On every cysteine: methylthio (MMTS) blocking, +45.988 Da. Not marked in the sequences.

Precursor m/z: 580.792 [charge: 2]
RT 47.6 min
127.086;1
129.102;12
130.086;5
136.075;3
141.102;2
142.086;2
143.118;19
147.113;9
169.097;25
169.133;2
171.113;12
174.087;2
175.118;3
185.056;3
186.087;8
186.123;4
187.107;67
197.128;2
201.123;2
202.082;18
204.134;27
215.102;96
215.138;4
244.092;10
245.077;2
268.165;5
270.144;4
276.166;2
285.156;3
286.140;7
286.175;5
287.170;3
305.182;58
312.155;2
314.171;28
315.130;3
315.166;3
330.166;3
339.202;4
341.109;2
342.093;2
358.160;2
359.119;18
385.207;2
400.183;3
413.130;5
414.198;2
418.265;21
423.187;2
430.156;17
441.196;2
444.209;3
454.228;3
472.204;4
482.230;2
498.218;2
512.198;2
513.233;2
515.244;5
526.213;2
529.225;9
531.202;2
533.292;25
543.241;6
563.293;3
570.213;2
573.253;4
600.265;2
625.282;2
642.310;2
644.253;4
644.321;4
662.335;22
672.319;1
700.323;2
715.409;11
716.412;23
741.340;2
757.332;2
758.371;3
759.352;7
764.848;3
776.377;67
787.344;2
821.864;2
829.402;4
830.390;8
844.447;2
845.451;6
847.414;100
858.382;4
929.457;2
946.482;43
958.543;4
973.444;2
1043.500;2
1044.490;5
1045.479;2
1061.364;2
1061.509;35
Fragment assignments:
147.11  y_1
204.13  y_2
305.18  y_3
418.27  y_4
533.29  y_5
662.34  y_6
776.38  y_7
847.41  y_8
946.48  y_9
1061.51  y_10
215.10  b_2
314.17  b_3
385.21  b_4
129.10  y_1-18
130.09  y_1-17
186.12  y_2-18
287.17  y_3-18
644.32  y_6-18
758.37  y_7-18
759.35  y_7-17
829.40  y_8-18
830.39  y_8-17
929.46  y_9-17
1043.50  y_10-18
1044.49  y_10-17
187.11  a_2
286.18  a_3
143.12  internal VA-28
171.11  internal VA
186.09  internal AN
197.13  internal IT-18
215.14  internal IT
244.09  internal NE
245.08  internal ED
285.16  internal VAN
286.14  internal DVA
312.16  internal DIT-18
315.13  internal ANE
330.17  internal DIT
341.11  internal NED-18
358.16  internal EDI
359.12  internal NED
400.18  internal DVAN
414.20  internal VANE
430.16  internal ANED
472.20  internal NEDI
Proposed peptide: VDVANEDITGK, 99%
Elemental formula: C48H81N13O20 | Calculated monoisotopic mass: 1159.5721 Da | Matched intensity: 78% | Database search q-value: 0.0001 | Species: Marchantia polymorpha | Measured neutral mass: 1159.569 Da | Stretches of unproven order: none

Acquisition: Sample origin: Marchantia polymorpha. The digestion used trypsin. Mass spectrometer: Orbitrap Exploris 480. Fragmentation method: HCD.